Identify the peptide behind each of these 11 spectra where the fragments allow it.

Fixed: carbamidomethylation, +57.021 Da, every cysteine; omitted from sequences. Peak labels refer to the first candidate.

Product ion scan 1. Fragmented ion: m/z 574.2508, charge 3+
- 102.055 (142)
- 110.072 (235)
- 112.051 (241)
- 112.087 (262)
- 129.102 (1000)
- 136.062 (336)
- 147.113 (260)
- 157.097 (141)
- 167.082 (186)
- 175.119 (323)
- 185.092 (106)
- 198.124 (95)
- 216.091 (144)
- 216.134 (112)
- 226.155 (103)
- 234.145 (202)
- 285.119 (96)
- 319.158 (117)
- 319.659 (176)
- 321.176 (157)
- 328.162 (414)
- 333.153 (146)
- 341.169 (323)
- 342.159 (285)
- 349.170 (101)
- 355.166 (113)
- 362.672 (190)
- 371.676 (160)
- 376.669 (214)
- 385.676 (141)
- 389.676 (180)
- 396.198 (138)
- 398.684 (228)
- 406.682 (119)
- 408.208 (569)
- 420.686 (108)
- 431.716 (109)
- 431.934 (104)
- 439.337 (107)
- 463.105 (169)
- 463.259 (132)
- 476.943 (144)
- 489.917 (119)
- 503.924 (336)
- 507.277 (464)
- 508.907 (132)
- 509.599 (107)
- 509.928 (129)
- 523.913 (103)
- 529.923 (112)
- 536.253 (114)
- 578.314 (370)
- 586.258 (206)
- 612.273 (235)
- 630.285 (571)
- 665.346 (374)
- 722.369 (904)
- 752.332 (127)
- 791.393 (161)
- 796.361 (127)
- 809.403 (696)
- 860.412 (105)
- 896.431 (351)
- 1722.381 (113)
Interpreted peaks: 147.113 (y1) | 234.145 (y2) | 321.176 (y3) | 408.208 (y4) | 507.277 (y5) | 578.314 (y6) | 665.346 (y7) | 722.369 (y8) | 809.403 (y9) | 896.431 (y10) | 129.102 (y1-H2O) | 216.134 (y2-H2O) | 791.393 (y9-H2O) | 396.198 (y9-H2O 2+) | 328.162 (b3-NH3) | 630.285 (b6-H3PO4) | 112.087 (imm. R-NH3)
Best candidate: TSRDTS[Phospho]PSSGSAVSSSK, 0.45 / TSRDT[Phospho]SPSSGSAVSSSK, 0.30 / T[Phospho]SRDTSPSSGSAVSSSK, 0.15 / TS[Phospho]RDTSPSSGSAVSSSK, 0.10
These differ only in where the modification sits.
Species: Homo sapiens
Neutral mass: 1719.731 Da

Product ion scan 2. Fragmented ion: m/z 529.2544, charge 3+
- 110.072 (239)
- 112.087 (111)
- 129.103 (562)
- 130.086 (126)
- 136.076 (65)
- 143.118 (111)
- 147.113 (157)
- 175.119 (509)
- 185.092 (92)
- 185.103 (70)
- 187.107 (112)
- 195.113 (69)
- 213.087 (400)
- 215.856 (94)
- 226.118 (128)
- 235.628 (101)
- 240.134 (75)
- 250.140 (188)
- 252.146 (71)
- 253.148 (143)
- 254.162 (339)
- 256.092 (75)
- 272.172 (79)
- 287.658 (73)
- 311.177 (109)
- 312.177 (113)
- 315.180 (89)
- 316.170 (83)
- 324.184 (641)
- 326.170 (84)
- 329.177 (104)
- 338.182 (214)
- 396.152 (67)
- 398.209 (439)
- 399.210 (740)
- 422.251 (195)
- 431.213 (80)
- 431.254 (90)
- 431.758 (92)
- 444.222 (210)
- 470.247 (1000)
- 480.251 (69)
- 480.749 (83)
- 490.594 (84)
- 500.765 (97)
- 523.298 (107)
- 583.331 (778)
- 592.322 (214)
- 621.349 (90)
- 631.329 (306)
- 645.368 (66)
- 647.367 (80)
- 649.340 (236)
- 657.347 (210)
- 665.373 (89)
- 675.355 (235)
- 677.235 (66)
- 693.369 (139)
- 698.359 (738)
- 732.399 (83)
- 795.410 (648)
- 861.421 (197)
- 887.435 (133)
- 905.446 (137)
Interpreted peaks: 175.119 (y1) | 312.177 (y2) | 399.210 (y3) | 470.247 (y4) | 235.628 (y4 2+) | 583.331 (y5) | 698.359 (y6) | 795.410 (y7) | 398.209 (y7 2+) | 254.162 (b2) | 422.251 (b4) | 523.298 (b5) | 253.148 (b5-H2O 2+) | 592.322 (b6-H2O) | 693.369 (b7-H3PO4) | 905.446 (b9-H3PO4) | 185.092 (int. PD-CO) | 213.087 (int. PD) | 326.170 (int. PDL) | 110.072 (imm. H) | 112.087 (imm. R-NH3)
Best candidate: PRPATST[Phospho]PDLASHR, 0.35 / PRPATS[Phospho]TPDLASHR, 0.35 / PRPAT[Phospho]STPDLASHR, 0.25
These differ only in where the modification sits.
Species: Homo sapiens
Neutral mass: 1584.741 Da

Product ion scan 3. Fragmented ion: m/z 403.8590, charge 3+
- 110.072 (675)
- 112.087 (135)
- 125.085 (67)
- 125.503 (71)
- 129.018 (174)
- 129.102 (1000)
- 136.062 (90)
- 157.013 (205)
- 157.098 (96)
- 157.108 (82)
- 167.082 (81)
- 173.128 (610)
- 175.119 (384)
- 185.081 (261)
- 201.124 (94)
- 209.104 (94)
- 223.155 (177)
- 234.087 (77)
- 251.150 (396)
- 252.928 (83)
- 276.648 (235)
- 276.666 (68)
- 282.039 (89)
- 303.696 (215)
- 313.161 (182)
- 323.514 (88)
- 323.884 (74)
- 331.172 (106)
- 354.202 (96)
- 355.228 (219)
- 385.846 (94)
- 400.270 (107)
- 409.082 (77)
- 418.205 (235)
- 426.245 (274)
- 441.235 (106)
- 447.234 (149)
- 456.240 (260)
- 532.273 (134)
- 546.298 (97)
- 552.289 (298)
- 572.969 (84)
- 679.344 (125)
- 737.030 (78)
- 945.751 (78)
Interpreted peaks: 175.119 (y1) | 201.124 (b2) | 157.108 (y1-H2O) | 331.172 (y3-H3PO4) | 418.205 (y4-H3PO4) | 546.298 (y5-H3PO4) | 456.240 (y8-H3PO4 2+) | 173.128 (a2) | 110.072 (imm. H) | 112.087 (imm. R-NH3)
Best candidate: SLHLDKSSS[Phospho]R, 0.40 / SLHLDKSS[Phospho]SR, 0.30 / SLHLDKS[Phospho]SSR, 0.25
These differ only in where the modification sits.
Species: Homo sapiens
Neutral mass: 1208.555 Da

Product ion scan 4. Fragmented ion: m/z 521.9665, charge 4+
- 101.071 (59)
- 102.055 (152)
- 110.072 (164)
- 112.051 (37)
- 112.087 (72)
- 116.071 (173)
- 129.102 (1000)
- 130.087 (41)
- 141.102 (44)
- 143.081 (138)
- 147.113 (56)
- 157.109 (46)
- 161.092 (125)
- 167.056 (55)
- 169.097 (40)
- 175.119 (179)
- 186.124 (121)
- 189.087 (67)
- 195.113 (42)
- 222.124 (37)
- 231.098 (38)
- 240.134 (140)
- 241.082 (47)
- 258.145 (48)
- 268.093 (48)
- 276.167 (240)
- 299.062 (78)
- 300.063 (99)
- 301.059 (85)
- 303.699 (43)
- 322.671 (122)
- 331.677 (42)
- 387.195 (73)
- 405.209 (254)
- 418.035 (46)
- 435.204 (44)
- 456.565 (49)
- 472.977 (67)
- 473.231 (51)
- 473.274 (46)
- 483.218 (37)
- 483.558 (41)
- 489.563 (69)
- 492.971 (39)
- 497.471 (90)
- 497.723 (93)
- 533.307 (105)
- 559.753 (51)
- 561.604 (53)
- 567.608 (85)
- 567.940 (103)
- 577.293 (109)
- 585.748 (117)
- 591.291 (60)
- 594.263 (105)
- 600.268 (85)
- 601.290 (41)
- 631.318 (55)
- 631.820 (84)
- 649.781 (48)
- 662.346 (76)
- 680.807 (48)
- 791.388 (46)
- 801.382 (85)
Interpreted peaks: 175.119 (y1) | 276.167 (y2) | 405.209 (y3) | 533.307 (y4) | 662.346 (y5) | 331.677 (y5 2+) | 791.388 (y6) | 189.087 (b2) | 157.109 (y1-H2O) | 387.195 (y3-H2O) | 322.671 (y5-H2O 2+) | 559.753 (y9-H3PO4 2+) | 161.092 (a2) | 497.471 (precursor-H3PO4 4+) | 101.071 (imm. Q) | 102.055 (imm. E) | 112.087 (imm. R-NH3) | 497.723 (precursor-H3PO4 4+ iso1)
Best candidate: STKEKQS[Phospho]S[Phospho]EEEEKETR, 0.75 / S[Phospho]TKEKQSS[Phospho]EEEEKETR, 0.10 / ST[Phospho]KEKQSS[Phospho]EEEEKETR, 0.10
These differ only in where the modification sits.
Species: Homo sapiens
Neutral mass: 2083.837 Da

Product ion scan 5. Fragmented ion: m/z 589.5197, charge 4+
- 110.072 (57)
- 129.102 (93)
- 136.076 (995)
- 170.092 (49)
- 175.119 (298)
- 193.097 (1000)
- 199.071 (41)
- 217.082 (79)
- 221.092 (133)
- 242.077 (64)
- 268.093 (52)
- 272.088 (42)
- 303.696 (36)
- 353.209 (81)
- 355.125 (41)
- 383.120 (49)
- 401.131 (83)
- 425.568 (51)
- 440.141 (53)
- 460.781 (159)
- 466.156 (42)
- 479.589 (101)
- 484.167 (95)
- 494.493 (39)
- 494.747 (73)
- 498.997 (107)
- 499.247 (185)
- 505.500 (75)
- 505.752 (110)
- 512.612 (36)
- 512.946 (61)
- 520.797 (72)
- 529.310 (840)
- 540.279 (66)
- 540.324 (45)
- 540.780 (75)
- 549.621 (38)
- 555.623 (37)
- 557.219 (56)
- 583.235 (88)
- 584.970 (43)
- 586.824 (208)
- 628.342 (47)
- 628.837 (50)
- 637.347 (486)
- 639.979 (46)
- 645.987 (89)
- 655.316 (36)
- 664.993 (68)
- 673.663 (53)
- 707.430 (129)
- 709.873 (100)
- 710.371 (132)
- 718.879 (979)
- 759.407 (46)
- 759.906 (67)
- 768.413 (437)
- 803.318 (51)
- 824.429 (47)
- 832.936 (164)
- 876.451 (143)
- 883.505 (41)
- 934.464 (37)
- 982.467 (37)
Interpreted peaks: 175.119 (y1) | 707.430 (y6) | 460.781 (y8 2+) | 529.310 (y9 2+) | 353.209 (y9 3+) | 586.824 (y10 2+) | 637.347 (y11 2+) | 718.879 (y12 2+) | 479.589 (y12 3+) | 768.413 (y13 2+) | 512.612 (y13 3+) | 832.936 (y14 2+) | 555.623 (y14 3+) | 876.451 (y15 2+) | 221.092 (b2) | 520.797 (y9-NH3 2+) | 628.342 (y11-H2O 2+) | 628.837 (y11-NH3 2+) | 709.873 (y12-H2O 2+) | 710.371 (y12-NH3 2+) | 759.407 (y13-H2O 2+) | 759.906 (y13-NH3 2+) | 824.429 (y14-NH3 2+) | 193.097 (a2) | 199.071 (int. SE-H2O) | 217.082 (int. SE) | 110.072 (imm. H) | 136.076 (imm. Y) | 512.946 (y13 3+ iso1)
Best candidate: GYT[Phospho]SDSEVYTDHGRPGKIHR, 0.45 / GYTS[Phospho]DSEVYTDHGRPGKIHR, 0.40 / GY[Phospho]TSDSEVYTDHGRPGKIHR, 0.10
These differ only in where the modification sits.
Species: Homo sapiens
Neutral mass: 2354.050 Da

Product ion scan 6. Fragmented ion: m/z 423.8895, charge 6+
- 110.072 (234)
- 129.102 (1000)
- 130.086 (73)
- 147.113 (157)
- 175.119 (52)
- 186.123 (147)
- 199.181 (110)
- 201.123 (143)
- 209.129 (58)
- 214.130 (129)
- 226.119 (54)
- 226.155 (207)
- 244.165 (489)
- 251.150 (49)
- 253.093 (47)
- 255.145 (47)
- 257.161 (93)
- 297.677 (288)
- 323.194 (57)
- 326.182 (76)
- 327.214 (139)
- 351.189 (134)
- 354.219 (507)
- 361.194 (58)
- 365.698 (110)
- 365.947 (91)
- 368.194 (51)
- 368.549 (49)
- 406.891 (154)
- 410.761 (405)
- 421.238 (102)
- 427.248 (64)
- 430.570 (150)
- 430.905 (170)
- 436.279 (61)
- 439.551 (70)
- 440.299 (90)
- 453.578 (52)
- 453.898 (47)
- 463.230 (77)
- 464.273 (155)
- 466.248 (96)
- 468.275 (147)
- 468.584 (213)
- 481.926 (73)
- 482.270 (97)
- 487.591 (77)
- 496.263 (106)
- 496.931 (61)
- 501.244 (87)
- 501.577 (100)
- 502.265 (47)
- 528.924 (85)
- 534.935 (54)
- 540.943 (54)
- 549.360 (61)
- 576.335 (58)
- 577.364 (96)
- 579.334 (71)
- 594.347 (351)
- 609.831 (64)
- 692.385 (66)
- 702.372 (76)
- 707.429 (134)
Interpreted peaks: none
Best candidate: no confident match
Neutral mass: 2537.293 Da

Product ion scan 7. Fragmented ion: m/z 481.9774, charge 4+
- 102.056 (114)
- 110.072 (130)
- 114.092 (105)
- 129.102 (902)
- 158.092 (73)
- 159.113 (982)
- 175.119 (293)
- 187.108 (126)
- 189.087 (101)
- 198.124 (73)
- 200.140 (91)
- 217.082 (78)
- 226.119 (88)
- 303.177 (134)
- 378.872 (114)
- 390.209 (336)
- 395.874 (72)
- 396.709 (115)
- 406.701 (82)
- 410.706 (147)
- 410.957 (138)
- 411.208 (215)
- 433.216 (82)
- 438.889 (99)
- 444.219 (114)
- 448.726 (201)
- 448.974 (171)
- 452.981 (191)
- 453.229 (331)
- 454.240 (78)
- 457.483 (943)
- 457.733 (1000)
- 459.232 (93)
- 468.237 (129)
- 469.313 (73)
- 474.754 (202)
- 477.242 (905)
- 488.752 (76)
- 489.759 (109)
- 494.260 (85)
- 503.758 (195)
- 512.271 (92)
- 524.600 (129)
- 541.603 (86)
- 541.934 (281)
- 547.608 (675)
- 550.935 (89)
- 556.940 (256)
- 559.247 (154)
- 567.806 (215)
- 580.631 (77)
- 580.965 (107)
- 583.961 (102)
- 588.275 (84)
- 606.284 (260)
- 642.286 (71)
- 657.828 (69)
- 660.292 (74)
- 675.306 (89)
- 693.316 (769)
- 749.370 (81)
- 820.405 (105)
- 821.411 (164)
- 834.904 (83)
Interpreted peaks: 175.119 (y1) | 303.177 (y2) | 390.209 (y3) | 477.242 (y4) | 606.284 (y5) | 693.316 (y6) | 821.411 (y7) | 411.208 (y7 2+) | 657.828 (y11 2+) | 438.889 (y11 3+) | 524.600 (y13 3+) | 187.108 (b2) | 158.092 (y1-NH3) | 459.232 (y4-H2O) | 588.275 (y5-H2O) | 675.306 (y6-H2O) | 468.237 (b8-H3PO4 2+) | 503.758 (b9-H3PO4 2+) | 567.806 (b10-H3PO4 2+) | 159.113 (a2) | 457.483 (precursor-H3PO4 4+) | 189.087 (int. SE-CO) | 200.140 (int. AK) | 217.082 (int. SE) | 102.056 (imm. E) | 110.072 (imm. H) | 457.733 (precursor-H3PO4 4+ iso1)
Best candidate: SVS[Phospho]KEREHAKSESSQR, 0.80 / S[Phospho]VSKEREHAKSESSQR, 0.15
These differ only in where the modification sits.
Species: Homo sapiens
Neutral mass: 1923.880 Da

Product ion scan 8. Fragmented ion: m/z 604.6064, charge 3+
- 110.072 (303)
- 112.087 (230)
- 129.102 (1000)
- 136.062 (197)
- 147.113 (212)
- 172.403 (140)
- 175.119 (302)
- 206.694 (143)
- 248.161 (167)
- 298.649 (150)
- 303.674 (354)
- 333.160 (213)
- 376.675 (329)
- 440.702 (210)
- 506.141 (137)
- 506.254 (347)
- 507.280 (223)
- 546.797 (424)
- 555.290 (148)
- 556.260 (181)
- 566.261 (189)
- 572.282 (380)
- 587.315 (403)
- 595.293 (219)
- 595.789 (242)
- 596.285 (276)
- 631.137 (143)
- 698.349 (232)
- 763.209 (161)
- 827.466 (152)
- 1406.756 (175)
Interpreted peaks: none
Best candidate: no confident match
Neutral mass: 1810.797 Da

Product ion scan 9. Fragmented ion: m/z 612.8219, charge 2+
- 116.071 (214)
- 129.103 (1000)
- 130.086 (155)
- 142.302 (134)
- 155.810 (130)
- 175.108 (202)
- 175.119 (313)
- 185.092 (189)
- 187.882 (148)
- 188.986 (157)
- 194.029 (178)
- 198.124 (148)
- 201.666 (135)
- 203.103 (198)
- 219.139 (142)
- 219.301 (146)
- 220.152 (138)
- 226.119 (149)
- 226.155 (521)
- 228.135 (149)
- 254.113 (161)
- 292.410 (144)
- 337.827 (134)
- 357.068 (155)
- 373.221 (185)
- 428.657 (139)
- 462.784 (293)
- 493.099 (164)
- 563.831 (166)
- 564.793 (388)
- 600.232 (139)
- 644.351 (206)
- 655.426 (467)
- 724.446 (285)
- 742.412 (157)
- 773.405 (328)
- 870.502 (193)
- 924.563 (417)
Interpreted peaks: none
Best candidate: unknown
Neutral mass: 1223.629 Da

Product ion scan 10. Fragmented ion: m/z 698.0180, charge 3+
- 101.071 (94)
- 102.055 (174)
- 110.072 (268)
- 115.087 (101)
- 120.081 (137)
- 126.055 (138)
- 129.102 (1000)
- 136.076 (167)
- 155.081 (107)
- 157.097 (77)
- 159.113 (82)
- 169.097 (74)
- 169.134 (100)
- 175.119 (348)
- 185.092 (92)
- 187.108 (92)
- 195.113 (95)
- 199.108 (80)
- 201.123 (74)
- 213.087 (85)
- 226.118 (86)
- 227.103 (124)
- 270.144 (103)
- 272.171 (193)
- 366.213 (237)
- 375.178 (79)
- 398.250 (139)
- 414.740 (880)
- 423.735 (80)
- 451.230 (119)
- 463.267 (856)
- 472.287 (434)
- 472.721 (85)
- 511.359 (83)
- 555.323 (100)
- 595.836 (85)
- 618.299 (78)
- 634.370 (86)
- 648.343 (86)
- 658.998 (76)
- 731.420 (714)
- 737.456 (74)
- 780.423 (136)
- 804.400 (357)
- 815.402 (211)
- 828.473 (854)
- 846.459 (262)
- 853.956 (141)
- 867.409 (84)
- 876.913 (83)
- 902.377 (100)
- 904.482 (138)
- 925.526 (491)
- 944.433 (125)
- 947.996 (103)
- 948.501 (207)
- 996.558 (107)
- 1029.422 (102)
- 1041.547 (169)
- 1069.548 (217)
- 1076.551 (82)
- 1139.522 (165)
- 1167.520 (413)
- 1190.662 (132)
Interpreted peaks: 175.119 (y1) | 272.171 (y2) | 634.370 (y5) | 731.420 (y6) | 366.213 (y6 2+) | 828.473 (y7) | 414.740 (y7 2+) | 925.526 (y8) | 463.267 (y8 2+) | 996.558 (y9) | 1190.662 (y11) | 595.836 (y11 2+) | 187.108 (b2) | 902.377 (b8) | 1167.520 (b11) | 780.423 (y15-H3PO4 2+) | 853.956 (y16-H3PO4 2+) | 904.482 (y17-H3PO4 2+) | 947.996 (y18-H3PO4 2+) | 169.097 (b2-H2O) | 270.144 (b3-H2O) | 804.400 (b8-H3PO4) | 451.230 (b9-H3PO4 2+) | 1069.548 (b11-H3PO4) | 159.113 (a2) | 1139.522 (a11) | 195.113 (int. PP) | 120.081 (imm. F) | 136.076 (imm. Y) | 948.501 (y18-H3PO4 2+ iso1)
Best candidate: VSTFSGRS[Phospho]PPAPPPYKAPR, 0.70 / VSTFS[Phospho]GRSPPAPPPYKAPR, 0.25
These differ only in where the modification sits.
Species: Homo sapiens
Neutral mass: 2091.032 Da

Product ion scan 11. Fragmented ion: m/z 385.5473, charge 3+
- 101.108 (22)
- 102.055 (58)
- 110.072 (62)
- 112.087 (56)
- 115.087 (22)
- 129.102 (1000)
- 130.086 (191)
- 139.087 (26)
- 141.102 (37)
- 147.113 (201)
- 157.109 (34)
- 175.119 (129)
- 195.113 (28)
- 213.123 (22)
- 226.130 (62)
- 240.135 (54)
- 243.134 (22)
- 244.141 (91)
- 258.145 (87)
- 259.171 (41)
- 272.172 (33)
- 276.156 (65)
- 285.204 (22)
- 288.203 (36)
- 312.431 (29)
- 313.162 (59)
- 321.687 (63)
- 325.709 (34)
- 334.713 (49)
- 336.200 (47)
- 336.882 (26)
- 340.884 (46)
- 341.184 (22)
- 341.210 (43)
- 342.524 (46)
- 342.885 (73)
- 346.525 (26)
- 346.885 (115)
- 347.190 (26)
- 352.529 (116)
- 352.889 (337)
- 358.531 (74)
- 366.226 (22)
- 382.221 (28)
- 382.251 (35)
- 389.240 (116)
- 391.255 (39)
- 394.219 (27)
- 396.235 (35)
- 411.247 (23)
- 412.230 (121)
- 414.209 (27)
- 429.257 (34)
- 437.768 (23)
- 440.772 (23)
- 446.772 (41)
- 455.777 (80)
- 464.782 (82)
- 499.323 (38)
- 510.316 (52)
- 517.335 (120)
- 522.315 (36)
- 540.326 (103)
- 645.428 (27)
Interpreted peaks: 147.113 (y1) | 276.156 (y2) | 389.240 (y3) | 517.335 (y4) | 259.171 (y4 2+) | 645.428 (y5) | 244.141 (b2) | 129.102 (y1-H2O) | 130.086 (y1-NH3) | 258.145 (y2-H2O) | 499.323 (y4-H2O) | 226.130 (b2-H2O) | 313.162 (b3-H3PO4) | 412.230 (b4-H3PO4) | 540.326 (b5-H3PO4) | 334.713 (b6-H3PO4 2+) | 391.255 (b7-H3PO4 2+) | 455.777 (b8-H3PO4 2+) | 352.889 (precursor-H3PO4 3+) | 101.108 (imm. K) | 102.055 (imm. E) | 112.087 (imm. R-NH3)
Best candidate: RSS[Phospho]VKKIEK, 0.70 / RS[Phospho]SVKKIEK, 0.25
These differ only in where the modification sits.
Neutral mass: 1153.620 Da

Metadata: Organism(s): Homo sapiens. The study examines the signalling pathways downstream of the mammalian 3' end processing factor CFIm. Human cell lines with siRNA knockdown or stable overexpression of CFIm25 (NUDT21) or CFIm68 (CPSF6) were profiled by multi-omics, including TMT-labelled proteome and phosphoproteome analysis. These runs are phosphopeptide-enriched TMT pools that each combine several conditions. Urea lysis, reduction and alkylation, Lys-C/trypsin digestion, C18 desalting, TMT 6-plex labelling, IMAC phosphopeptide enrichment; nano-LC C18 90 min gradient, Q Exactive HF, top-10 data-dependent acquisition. Instrument of acquisition: Q Exactive HF.